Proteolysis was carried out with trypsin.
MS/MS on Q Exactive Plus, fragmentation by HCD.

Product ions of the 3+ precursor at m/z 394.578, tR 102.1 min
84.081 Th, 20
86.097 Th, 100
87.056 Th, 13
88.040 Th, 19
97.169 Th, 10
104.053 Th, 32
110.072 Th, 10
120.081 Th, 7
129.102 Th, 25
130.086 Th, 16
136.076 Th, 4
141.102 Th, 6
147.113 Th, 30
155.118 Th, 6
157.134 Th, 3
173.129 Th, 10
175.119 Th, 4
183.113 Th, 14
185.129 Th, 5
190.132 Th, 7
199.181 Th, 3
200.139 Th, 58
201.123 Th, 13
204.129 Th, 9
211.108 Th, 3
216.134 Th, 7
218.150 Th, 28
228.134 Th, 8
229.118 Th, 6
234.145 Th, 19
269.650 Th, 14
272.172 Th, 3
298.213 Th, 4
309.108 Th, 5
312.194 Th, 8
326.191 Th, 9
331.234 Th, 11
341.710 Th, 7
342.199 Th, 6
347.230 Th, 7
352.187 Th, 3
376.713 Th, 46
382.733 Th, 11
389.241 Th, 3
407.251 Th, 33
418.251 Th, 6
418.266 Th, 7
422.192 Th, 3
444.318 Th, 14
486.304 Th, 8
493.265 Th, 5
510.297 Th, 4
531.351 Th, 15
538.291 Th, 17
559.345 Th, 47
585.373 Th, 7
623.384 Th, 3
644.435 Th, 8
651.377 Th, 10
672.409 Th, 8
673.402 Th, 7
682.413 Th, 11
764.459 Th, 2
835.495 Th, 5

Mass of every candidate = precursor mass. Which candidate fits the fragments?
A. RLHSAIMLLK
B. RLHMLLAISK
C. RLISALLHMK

Answer: B (RLHMLLAISK).

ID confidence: near certain
Peak labels:
84.081 → imm. K-NH3
86.097 → imm. L/I
104.053 → imm. M
110.072 → imm. H
129.102 → y1-H2O
130.086 → y1-NH3
147.113 → y1
157.134 → int(LA-CO)
185.129 → int(LA)
201.123 → y4-NH3++
204.129 → b3++
216.134 → y2-H2O
234.145 → y2
269.650 → b4++
298.213 → int(LLA)
326.191 → b5++
347.230 → y3
382.733 → b6++
389.241 → b3-H2O
407.251 → b3
418.251 → b7++
418.266 → y4
510.297 → a4
531.351 → y5
538.291 → b4
623.384 → a5
644.435 → y6
651.377 → b5
764.459 → b6
835.495 → b7